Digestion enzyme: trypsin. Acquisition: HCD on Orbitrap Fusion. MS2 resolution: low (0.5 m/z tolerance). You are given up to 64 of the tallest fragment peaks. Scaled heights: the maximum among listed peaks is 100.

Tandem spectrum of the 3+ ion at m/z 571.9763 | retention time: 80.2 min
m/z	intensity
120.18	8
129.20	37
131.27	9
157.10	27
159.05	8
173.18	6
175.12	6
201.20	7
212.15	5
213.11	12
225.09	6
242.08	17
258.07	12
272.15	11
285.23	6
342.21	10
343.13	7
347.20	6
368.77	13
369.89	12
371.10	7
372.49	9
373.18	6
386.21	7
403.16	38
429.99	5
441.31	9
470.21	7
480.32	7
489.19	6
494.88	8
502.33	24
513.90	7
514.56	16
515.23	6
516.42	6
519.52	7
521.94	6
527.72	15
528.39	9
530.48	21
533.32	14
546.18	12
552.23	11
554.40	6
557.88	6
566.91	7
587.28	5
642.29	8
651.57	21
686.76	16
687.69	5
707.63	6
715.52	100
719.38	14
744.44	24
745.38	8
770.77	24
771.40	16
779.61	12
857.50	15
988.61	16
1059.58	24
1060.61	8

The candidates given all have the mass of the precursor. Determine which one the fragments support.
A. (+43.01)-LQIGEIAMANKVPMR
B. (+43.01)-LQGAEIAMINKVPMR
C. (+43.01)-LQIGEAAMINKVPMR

B ((+43.01)-LQGAEIAMINKVPMR).

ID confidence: probable, 90%
Interpreted peaks: y1 +R = 175.12; y3 +PM = 403.16; y4 +V = 502.33; y6 +NK = 744.44; y8 +MI = 988.61; y8(2+) = 494.88; y9 +A = 1059.58; y9(2+) = 530.48; y11(2+) +EI = 651.57; y12(2+) +A = 686.76; y13(2+) +G = 715.52; y14(2+) +Q = 779.61; b1 +(+43.01)-L = 157.10; b2 +Q = 285.23; b3 +G = 342.21; y3-NH3 = 386.21; a1 = 129.20; y7 or b8 = 857.50; y6 13C = 745.38; y9 13C = 1060.61